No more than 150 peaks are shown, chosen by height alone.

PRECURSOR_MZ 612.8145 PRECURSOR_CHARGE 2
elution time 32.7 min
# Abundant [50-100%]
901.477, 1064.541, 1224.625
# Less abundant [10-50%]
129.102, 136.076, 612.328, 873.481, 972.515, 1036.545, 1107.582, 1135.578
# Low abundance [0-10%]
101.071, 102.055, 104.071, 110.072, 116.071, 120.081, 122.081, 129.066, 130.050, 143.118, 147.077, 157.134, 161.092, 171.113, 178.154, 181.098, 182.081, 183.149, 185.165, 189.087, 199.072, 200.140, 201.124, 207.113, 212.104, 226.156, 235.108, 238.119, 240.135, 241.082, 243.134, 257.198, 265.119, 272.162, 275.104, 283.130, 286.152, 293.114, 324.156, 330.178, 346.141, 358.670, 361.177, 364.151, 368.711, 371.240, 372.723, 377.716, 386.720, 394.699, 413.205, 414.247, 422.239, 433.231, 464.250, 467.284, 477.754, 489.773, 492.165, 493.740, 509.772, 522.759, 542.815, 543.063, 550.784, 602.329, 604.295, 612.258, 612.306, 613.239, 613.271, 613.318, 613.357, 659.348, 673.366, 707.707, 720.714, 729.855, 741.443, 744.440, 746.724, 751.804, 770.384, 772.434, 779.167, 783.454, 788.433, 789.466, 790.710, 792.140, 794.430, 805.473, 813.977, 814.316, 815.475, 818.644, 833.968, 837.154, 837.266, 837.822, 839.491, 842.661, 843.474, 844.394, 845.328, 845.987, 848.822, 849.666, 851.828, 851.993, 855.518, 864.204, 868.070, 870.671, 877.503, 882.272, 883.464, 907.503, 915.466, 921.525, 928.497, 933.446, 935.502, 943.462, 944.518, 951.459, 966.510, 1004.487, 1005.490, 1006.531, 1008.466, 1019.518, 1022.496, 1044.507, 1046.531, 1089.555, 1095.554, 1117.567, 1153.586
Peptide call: REKSTGLEYAA (near certain)
Mass error: -0.1 ppm | Backbone bonds with an ion: 8 of 10 | From protein: Death-associated protein kinase 2 (DAPK2, Q9UIK4) | Protein positions: 41-51 | Organism: Homo sapiens | Observed mass: 1223.614 Da | Residues the ladder does not order: R1-E2, S4-T5
Marked peaks: 1224.625 (parent) | 901.477 (b8) | 1064.541 (b9) | 1036.545 (a9) | 1135.578 (b10) | 1107.582 (a10) | 873.481 (a8) | 136.076 (Y immonium) | 772.434 (b7) | 1046.531 (b9-H2O) | 161.092 (y2) | 1117.567 (b10-H2O) | 883.464 (b8-H2O) | 659.348 (b6) | 102.055 (E immonium) | 324.156 (y3) | 602.329 (b5) | 744.440 (a7) | 414.247 (b3) | 377.716 (b7-H2O++) | 386.720 (b7++) | 286.152 (b2) | 346.141 (int EYA-H2O) | 330.178 (b6++) | 364.151 (int EYA) | 272.162 (int TGL)

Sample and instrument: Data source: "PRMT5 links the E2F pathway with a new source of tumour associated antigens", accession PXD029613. The sample was prepared from Homo sapiens. Immunopeptidomics of HLA class I peptides from HCT116 colon cancer cells treated with the PRMT5 inhibitor T1-44 or DMSO vehicle. The aim is to find retained-intron-derived peptides presented on MHC class I after PRMT5 inhibition. Conditions of this sample: strain: HCT116; material: colon cancer cells. Undigested sample; no protease applied. Data acquired on Orbitrap Fusion Lumos.